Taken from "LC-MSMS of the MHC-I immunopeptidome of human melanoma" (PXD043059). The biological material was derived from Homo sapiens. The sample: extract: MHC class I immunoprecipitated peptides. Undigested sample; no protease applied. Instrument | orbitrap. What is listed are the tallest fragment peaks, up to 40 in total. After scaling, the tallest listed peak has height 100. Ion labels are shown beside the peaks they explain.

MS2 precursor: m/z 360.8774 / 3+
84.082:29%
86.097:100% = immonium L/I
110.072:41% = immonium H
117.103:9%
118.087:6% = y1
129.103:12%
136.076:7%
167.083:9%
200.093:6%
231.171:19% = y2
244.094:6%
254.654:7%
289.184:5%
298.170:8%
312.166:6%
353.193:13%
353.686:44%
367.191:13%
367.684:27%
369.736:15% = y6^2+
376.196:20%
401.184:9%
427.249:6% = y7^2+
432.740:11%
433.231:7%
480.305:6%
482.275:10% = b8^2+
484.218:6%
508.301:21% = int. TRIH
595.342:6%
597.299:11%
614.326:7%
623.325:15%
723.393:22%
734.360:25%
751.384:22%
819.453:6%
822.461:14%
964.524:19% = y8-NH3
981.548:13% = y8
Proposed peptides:
1. VQDTRIHLV [very high]
Modified residues: none | Backbone bonds with an ion: 5 of 8 | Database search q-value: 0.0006 | Precursor neutral mass: 1079.610 Da | Order not fixed by the main ion series: T4-H7